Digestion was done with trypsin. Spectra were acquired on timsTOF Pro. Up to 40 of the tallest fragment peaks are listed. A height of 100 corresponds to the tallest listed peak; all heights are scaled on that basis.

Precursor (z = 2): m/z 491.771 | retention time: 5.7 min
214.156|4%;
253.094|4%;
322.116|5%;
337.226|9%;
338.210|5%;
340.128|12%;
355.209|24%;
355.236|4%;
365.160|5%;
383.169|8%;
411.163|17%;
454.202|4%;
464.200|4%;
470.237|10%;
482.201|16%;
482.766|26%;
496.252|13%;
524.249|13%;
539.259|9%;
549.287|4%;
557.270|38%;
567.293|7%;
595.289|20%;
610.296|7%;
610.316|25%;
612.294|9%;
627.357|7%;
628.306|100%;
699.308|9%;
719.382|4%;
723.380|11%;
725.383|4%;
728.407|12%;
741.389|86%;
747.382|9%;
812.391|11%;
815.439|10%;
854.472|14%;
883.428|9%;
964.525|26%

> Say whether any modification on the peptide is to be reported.
No, there is none to report.

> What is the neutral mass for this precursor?
The m/z less the proton mass (1.00728), all multiplied by 2, is 981.527 Da.

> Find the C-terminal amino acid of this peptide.
Lysine, i.e. K.

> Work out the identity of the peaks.
| m/z | ion |
|---|---|
| 355.209 | y3 |
| 470.237 | y4 |
| 557.270 | y5 |
| 628.306 | y6 |
| 741.389 | y7 |
| 854.472 | y8 |
| 355.236 | b3 |
| 539.259 | y5-H2O |
| 610.296 | y6-H2O |
| 723.380 | y7-H2O |
| 337.226 | b3-H2O |
| 338.210 | b3-NH3 |
| 610.316 | b6-H2O |
| 747.382 | b7-H2O |
| 214.156 | a2 |
| 482.766 | precursor-H2O 2+ |
| 253.094 | int DH |
| 322.116 | int SDH-H2O |
| 340.128 | int SDH |
| 411.163 | int ASDH |

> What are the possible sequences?
QLLASDHAK [99%]

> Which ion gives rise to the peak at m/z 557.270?
The ion y5 gives the peak at m/z 557.270; it corresponds to the last 5 residues (SDHAK), charge 1+.